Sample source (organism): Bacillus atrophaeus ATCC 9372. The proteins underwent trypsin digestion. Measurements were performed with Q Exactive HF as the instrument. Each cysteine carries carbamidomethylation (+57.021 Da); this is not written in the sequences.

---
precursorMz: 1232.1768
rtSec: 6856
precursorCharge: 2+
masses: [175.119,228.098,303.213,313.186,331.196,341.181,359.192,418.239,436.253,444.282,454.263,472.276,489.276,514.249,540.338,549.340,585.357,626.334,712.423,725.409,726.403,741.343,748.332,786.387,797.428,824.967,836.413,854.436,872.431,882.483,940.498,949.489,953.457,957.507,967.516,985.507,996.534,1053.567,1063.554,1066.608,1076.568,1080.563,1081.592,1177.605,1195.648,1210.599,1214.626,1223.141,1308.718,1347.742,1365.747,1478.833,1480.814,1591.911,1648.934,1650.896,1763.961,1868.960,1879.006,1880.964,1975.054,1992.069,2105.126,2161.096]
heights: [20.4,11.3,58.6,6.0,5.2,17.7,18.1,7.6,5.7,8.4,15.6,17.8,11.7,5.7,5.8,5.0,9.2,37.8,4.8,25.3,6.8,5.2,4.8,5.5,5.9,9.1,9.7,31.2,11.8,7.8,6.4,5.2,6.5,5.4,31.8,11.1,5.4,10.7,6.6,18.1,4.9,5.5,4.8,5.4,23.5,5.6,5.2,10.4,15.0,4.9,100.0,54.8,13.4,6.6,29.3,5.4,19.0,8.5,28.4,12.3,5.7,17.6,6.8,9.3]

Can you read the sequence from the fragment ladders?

The precursor is at m/z 1232.1768, its charge is 2+, and its neutral mass is 2462.339 Da.

Take water plus a proton (19.018) as the start and read the y series from the C-terminus:
y1 175.119: +156.101 = R
y2 303.213: +128.094 = K
y3 418.239: +115.026 = D
y4 489.276: +71.037 = A
y5 626.334: +137.058 = H
y6 725.409: +99.075 = V
y7 854.436: +129.027 = E
y8 967.516: +113.080 = L/I
y ion 1308.718: +341.202 = an open gap
y ion 1365.747: +57.029 = G
y ion 1478.833: +113.086 = L/I
y ion 1591.911: +113.078 = L/I
y ion 1648.934: +57.023 = G
y ion 1763.961: +115.027 = D
y ion 1879.006: +115.045 = D
Whole peptide (MH+) minus the last y ion: 584.34 = an open gap

Stepping through the b ions from the N-terminus, beginning from a proton (1.007):
b ion 359.192: +358.185 = an open gap
b ion 472.276: +113.084 = L/I
b ion 585.357: +113.081 = L/I
b ion 872.431: +287.074 = an open gap
b ion 985.507: +113.076 = L/I
b ion 1975.054: +989.547 = an open gap

The steps fix [358.185 Da]LLDDGLLG[341.202 Da]LEVHADKR, where a mass stands for residues that they leave open. L is written for L/I.

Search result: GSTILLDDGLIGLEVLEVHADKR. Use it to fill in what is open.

358.185: GSTI, 358.185 by calculation
341.202: LEV, 341.195 by calculation
The peptide's calculated mass is 2462.338 Da.

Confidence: confident, 99%
Matched peaks:
175.12,y1
228.10,b3-H2O
303.21,y2
331.20,a4
341.18,b4-H2O
359.19,b4
418.24,y3
444.28,a5
454.26,b5-H2O
472.28,b5
489.28,y4
585.36,b6
626.33,y5
725.41,y6
824.97,y15++
854.44,y7
872.43,b9
882.48,y16++
967.52,y8
985.51,b10
996.53,y18++
1066.61,y9
1195.65,y10
1308.72,y11
1347.74,y12-H2O
1365.75,y12
1478.83,y13
1591.91,y14
1648.93,y15
1763.96,y16
1879.01,y17
1975.05,b19
1992.07,y18
2105.13,y19
2161.10,b21